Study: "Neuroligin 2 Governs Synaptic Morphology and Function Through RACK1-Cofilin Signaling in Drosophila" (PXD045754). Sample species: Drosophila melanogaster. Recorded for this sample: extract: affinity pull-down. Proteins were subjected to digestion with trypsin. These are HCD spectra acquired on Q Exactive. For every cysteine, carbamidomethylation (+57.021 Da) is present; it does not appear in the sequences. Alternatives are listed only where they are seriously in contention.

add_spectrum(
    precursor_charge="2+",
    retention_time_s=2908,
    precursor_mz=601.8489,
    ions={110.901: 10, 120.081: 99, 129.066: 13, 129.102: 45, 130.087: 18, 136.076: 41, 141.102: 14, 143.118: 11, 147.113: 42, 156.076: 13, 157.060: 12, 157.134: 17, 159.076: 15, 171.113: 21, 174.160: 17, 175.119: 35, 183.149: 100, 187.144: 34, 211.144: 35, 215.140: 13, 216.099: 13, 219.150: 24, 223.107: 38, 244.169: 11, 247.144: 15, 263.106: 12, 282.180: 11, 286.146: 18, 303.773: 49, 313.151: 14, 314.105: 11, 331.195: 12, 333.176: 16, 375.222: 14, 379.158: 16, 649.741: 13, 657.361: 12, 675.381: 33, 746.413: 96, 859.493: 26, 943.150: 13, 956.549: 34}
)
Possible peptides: {"VFPIATASLQR": 0.99}
Modifications: none; Monoisotopic mass: 1201.6819 Da; Precursor mass error: +1.1 ppm; Explained intensity: 37%; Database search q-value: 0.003; From protein: RE09889p (hoe1, Q8IGX6); Observed mass: 1201.683 Da; Order taken from the database: V1-F2, T6-Q10
Peak identities: 175.119 is y1; 675.381 is y6; 746.413 is y7; 859.493 is y8; 956.549 is y9; 247.144 is b2; 286.146 is y2-NH3; 657.361 is y6-H2O; 219.150 is a2; 282.180 is internal-PIA; 120.081 is F immonium